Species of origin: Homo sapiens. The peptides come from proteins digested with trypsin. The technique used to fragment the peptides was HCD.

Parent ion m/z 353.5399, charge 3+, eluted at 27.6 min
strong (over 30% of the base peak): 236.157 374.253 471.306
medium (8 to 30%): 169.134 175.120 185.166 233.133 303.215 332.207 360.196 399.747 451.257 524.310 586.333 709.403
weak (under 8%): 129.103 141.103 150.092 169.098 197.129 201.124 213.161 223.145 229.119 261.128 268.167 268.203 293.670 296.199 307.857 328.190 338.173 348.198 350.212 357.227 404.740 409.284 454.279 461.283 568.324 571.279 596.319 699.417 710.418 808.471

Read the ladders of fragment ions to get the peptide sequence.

The precursor ion (m/z 353.5399, charge 3+) has a neutral mass of 1057.598 Da.

The y ions, taken from the C-terminus, build up from water plus a proton (19.018):
y1 175.120: +156.102 = R
y2 303.215: +128.095 = K
y3 374.253: +71.038 = A
y4 471.306: +97.053 = P
y5 586.333: +115.027 = D
y6 699.417: +113.084 = L/I
From the final y ion to the full peptide (MH+): 359.19 = an unassigned stretch

In the b series, reading runs from the N-terminus and begins at a proton (1.007):
b2 261.128: +260.121 = a gap that may be L/I + M(+15.99), or P + Y (this step gives no order)
b3 360.196: +99.068 = V

The steps fix (260.121 Da)VLDPAKR, where a mass stands for residues that they leave open. Mass does not tell L from I, so L stands for either.

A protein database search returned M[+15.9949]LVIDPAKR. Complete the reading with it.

The gap of 260.121 is M[+15.9949]L, calculated 260.119.
Calculated mass 1057.595 Da; observed 1057.598 Da.

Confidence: 99%
Peaks accounted for:
- y1, 175.120
- y2, 303.215
- y3, 374.253
- y4, 471.306
- y4²⁺, 236.157
- y5, 586.333
- y5²⁺, 293.670
- y6, 699.417
- y6²⁺, 350.212
- y7²⁺, 399.747
- b2, 261.128
- b3, 360.196
- y3-NH3, 357.227
- y4-NH3, 454.279
- y5-H2O, 568.324
- b2-CH4SO, 197.129
- b3-CH4SO, 296.199
- b4-CH4SO, 409.284
- b5-CH4SO, 524.310
- a2, 233.133
- precursor-CH4SO³⁺, 332.207
- int(PA-CO), 141.103
- int(PA), 169.098
- int(LV-CO), 185.166
- int(ID-CO), 201.124
- int(LV), 213.161
- int(ID), 229.119
- int(VID), 328.190